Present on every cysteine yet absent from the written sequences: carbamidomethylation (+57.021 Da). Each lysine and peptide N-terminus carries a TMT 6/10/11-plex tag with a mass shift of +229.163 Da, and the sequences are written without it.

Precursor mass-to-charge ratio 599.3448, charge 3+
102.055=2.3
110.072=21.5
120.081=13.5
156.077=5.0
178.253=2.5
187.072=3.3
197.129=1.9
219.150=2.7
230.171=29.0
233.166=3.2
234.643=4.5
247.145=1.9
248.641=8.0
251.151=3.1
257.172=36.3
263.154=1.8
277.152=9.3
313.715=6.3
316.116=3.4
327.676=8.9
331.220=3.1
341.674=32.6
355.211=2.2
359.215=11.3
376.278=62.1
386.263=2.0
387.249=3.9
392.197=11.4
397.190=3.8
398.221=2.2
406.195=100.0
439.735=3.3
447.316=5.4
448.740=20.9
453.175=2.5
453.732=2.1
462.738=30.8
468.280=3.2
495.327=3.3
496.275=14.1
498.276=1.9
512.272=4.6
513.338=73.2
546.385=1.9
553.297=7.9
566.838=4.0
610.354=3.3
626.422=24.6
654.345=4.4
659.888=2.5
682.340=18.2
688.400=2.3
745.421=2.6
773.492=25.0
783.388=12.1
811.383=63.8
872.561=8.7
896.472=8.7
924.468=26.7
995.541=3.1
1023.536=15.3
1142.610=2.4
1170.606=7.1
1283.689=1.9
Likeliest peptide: EHGEEIVFLHK
Posterior probability: 99%
Modified residues: only the fixed ones; Mass error: +5.1 ppm; Backbone bonds with an ion: 10 of 10; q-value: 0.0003; From protein: DNA mismatch repair protein MutS (mutS, Q24X61); Order not shown by the fragments: none
Interpreted peaks: {"y(1)": 376.278, "y(2)": 513.338, "y(2) 2+": 257.172, "y(3)": 626.422, "y(3) 2+": 313.715, "y(4)": 773.492, "y(4) 2+": 387.249, "y(5)": 872.561, "b(1)": 359.215, "b(2)": 496.275, "b(2) 2+": 248.641, "b(3)": 553.297, "b(3) 2+": 277.152, "b(4)": 682.340, "b(4) 2+": 341.674, "b(5)": 811.383, "b(5) 2+": 406.195, "b(6)": 924.468, "b(6) 2+": 462.738, "b(7)": 1023.536, "b(7) 2+": 512.272, "b(8)": 1170.606, "b(9)": 1283.689, "y(2)-H2O": 495.327, "b(5)-H2O 2+": 397.190, "b(6)-H2O 2+": 453.732, "a(1)": 331.220, "a(2)": 468.280, "a(4)": 654.345, "a(5)": 783.388, "a(6)": 896.472, "a(7)": 995.541, "a(8)": 1142.610, "int. GE": 187.072, "int. VF-CO": 219.150, "int. VF": 247.145, "int. LH": 251.151, "int. GEE": 316.116, "int. FLH": 398.221, "int. HGEE": 453.175, "imm. E": 102.055, "imm. H": 110.072, "imm. F": 120.081, "cleaved tag": 230.171}

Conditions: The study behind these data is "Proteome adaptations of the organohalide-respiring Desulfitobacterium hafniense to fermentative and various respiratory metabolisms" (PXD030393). Organism(s): Desulfitobacterium hafniense DCB-2. Conditions of this sample: strain: DCB-2; material: cells; extract: OFF-Gel peptide fraction; fraction: 05. The enzyme used for digestion was trypsin. Spectra from Orbitrap Fusion Lumos, fragmentation method HCD.